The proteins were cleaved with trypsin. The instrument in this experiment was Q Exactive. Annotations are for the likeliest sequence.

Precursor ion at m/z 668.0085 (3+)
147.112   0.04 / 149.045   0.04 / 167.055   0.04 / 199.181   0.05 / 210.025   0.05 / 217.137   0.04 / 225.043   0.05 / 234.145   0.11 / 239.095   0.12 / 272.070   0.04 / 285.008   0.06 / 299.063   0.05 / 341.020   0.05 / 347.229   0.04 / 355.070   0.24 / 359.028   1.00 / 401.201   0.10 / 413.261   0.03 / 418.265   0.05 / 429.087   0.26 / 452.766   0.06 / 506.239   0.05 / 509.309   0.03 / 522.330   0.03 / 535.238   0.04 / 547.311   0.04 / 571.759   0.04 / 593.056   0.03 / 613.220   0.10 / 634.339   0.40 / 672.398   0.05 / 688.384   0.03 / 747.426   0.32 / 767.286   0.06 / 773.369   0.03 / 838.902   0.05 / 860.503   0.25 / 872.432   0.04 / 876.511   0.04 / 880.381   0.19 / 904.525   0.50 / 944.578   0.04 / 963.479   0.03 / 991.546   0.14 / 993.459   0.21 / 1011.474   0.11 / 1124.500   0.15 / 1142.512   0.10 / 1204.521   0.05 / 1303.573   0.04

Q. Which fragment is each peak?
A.
ion	m/z
y1	147.112
y2	234.145
b2-H2O	272.070
y3	347.229
internal ISEA	401.201
y4	418.265
b9²⁺	506.239
y5	547.311
b10²⁺	571.759
b5-H2O	613.220
y6	634.339
y7	747.426
b7-H2O	767.286
y8	860.503
b8-H2O	880.381
y9	991.546
b9-H2O	993.459
b9	1011.474
b10-H2O	1124.500
b10	1142.512

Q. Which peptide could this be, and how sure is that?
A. EC[Carbamidomethyl]FGHPGLLMLISEAISK - 0.99

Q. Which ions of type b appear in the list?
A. b9 and b10.

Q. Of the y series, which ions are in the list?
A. y1, y2, y3, y4, y5, y6, y7, y8 and y9.